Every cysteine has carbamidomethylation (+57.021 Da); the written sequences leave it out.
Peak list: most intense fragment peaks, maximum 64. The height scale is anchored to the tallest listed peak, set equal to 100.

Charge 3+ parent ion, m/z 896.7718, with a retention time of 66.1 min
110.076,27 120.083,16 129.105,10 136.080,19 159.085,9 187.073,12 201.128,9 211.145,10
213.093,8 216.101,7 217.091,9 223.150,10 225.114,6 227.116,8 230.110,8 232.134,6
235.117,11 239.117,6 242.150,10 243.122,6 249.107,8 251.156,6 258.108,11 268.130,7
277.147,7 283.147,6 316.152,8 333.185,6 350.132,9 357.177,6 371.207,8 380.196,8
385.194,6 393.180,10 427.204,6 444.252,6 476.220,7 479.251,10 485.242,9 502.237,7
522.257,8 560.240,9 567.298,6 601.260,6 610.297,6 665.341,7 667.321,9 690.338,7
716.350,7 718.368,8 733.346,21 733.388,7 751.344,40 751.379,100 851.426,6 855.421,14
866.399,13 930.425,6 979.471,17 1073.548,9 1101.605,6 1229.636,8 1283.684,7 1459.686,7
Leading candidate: ADAYFSPIHSQLEHLLDPSSFTGR - 90%
Elemental formula: C121H178N32O38
Mass error: -1.6 ppm
Intensity explained: 34%
Bonds covered: 8 of 23
Protein match: Adenylosuccinate lyase (Adsl, P54822)
Position in protein: 429-452
Protein's organism: Mus musculus
Ions assigned: imm F 120.083; b2 187.073; a3 230.110; b3 258.108; y3 333.185; internal LEH 380.196; internal SFTG 393.180; y5 567.298; y7 751.379; b15(2+) 855.421; y8 866.399; y9 979.471; y11 1229.636; b13 1459.686

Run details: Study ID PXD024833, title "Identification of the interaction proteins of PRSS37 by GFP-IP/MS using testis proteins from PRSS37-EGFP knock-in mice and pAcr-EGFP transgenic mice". Sample organism: Mus musculus. Recorded for this sample: material: testis; genotype: pAcr-EGFP transgenic; extract: anti-GFP immunoprecipitation. The digesting enzyme was trypsin. Tandem mass spectra were obtained on TripleTOF 5600.